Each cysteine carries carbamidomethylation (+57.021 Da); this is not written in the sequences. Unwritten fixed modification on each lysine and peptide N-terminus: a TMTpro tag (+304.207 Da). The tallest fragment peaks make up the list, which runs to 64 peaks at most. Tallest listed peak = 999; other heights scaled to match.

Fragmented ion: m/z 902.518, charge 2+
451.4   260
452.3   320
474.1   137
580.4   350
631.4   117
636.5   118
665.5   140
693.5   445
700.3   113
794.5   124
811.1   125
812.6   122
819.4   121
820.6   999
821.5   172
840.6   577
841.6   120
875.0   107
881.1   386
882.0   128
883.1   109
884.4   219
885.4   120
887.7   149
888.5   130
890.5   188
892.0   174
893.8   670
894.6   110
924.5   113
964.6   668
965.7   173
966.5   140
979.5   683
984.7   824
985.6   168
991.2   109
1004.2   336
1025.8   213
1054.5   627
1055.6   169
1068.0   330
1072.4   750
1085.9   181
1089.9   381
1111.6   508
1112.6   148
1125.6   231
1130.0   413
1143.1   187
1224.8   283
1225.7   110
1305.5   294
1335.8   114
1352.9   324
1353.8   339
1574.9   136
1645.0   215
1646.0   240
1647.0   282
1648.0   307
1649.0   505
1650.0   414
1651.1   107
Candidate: FQLFGSPSGQK - 99%
Elemental formula: C71[13C]14H132N16[15N]4O22; Share of listed intensity explained: 44%; Cleavages seen: 7 of 10; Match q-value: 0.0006; Protein match: Lactotransferrin (LTF, P02788); Taxon: Homo sapiens; Observed mass: 1803.021 Da
What each peak is: 451.4 is y1; 452.3 is b1; 580.4 is b2; 636.5 is y3; 665.5 is a3; 693.5 is b3; 812.6 is a4; 820.6 is y5; 821.5 is y5 M+1; 840.6 is b4; 841.6 is b4 M+1; 893.8 is precursor-H2O²⁺; 964.6 is y7; 965.7 is y7 M+1; 984.7 is b6; 985.6 is b6 M+1; 1111.6 is y8; 1112.6 is y8 M+1; 1224.8 is y9; 1335.8 is y10-NH3 or b10-H2O; 1352.9 is y10; 1353.8 is b10

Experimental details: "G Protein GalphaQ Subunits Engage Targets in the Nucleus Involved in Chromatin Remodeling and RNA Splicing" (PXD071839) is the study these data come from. The sample derives from Homo sapiens. Recorded for this sample: strain: HEK293A; material: cells; extract: streptavidin pulldown of biotinylated proteins; multiplexed conditions: Galphaq(Q209L)-TurboID, Galphaq(wild type)-TurboID, TurboID-CaaX control. Protein cleavage by trypsin. Measured on Orbitrap Fusion (CID). Fragment masses are of low resolution, good to about 0.5 m/z.